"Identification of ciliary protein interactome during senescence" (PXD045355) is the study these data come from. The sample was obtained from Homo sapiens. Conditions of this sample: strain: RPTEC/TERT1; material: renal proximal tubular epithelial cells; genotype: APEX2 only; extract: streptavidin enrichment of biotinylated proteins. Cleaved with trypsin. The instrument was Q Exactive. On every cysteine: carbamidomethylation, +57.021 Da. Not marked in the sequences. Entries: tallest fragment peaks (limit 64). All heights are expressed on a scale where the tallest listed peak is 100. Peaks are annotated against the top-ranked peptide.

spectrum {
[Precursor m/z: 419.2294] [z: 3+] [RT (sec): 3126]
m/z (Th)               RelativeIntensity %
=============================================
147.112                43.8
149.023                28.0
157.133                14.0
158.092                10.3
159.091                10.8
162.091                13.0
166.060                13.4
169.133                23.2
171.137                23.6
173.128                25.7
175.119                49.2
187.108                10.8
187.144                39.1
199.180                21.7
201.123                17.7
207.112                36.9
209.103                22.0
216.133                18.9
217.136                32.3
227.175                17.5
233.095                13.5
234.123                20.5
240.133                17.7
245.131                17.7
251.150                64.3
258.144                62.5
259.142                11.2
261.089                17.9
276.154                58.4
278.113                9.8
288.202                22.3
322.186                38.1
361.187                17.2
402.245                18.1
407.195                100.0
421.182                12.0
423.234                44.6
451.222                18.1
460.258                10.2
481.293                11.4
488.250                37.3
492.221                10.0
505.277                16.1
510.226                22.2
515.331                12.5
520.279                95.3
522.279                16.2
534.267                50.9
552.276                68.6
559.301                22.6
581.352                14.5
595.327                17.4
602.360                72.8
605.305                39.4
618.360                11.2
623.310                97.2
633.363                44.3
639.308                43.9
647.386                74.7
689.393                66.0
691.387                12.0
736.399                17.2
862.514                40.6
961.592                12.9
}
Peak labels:
147.11	y1+
199.18	internal LL-CO
209.10	internal HA
217.14	internal LM-CO
227.18	internal LL
233.10	internal ME-CO
245.13	internal LM
251.15	b2+
258.14	y2-H2O+
261.09	internal ME
276.15	y2+
322.19	b3+
407.20	y3+
520.28	y4+
534.27	b5-H2O+
552.28	b5+
605.31	b6-H2O+
623.31	b6+
633.36	y5+
736.40	b7+
Assignment: IHAETALLMEK
Reliability: 99%
PTMs: none
Theoretical neutral mass: 1254.6642 Da
Precursor mass error: +1.7 ppm
Cleavages seen: 8 of 10
Taxon: Homo sapiens